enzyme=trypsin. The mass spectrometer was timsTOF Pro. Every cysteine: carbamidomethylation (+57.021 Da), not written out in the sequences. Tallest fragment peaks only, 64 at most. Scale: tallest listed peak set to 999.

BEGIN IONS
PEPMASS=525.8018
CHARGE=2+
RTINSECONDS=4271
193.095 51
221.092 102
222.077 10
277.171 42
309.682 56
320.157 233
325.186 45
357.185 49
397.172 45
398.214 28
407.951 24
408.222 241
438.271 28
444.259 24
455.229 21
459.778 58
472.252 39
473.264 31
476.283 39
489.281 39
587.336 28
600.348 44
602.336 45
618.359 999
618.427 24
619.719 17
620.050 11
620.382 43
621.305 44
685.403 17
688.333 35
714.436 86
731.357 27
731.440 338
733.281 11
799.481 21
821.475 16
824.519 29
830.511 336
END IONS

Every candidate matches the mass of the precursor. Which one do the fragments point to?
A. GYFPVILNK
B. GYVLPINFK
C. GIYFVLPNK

B, sequence GYVLPINFK. b and y ions that find a matching peak: 2 for A, 7 for B and 0 for C.

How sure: very high
Assignments: 193.095 (a2), 221.092 (b2), 309.682 (y5++), 320.157 (b3), 325.186 (internal PIN), 408.222 (y3), 438.271 (internal LPIN), 472.252 (internal PINF), 618.359 (y5), 731.440 (y6), 830.511 (y7)